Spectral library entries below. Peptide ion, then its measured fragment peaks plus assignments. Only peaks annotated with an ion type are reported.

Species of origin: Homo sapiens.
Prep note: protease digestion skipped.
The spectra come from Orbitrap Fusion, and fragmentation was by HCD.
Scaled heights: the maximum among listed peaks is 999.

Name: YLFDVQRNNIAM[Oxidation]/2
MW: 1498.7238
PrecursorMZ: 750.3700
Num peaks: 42
120.080 202 Imm-F
136.075 999 Imm-Y
166.053 520 y1
173.092 166 y2-CH4SO
228.134 66 int. VQ
237.090 645 y2
249.160 731 a2
263.103 80 int. FD
277.155 368 b2
350.174 72 y3
362.171 56 int. FDV
376.186 80 int. LFD
424.222 57 b3
539.250 106 b4
575.785 101 b9++
578.262 57 y5
612.298 112 y10++
632.328 91 b10++
638.320 108 b5
667.847 190 b11++
670.364 68 y6-CH4SO
718.365 52 parent-CH4SO++
734.362 127 y6
741.367 58 parent-H2O++
741.857 284 parent-NH3++
798.423 145 y7-CH4SO
862.421 286 y7
897.489 108 y8-CH4SO
922.477 128 b7
961.488 202 y8
1012.518 163 y9-CH4SO
1036.516 87 b8
1076.517 259 y9
1122.568 104 a9
1150.566 344 b9
1159.586 274 y10-CH4SO
1206.565 64 y10-NH3
1223.583 334 y10
1235.653 295 a10
1263.649 623 b10
1306.688 49 a11
1334.686 332 b11
Conf.: confident

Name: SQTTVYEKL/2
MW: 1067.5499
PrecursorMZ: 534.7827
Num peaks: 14
84.045 450 Imm-E-H2O
84.081 691 Imm-K-NH3
86.097 675 Imm-L/I
101.071 209 Imm-Q
132.103 251 y1
136.076 475 Imm-Y
199.073 177 b2-NH3
216.099 965 b2
260.199 507 y2
517.268 178 b5
525.781 736 parent-H2O++
552.308 467 y4
752.425 324 y6
853.473 999 y7
Conf.: confident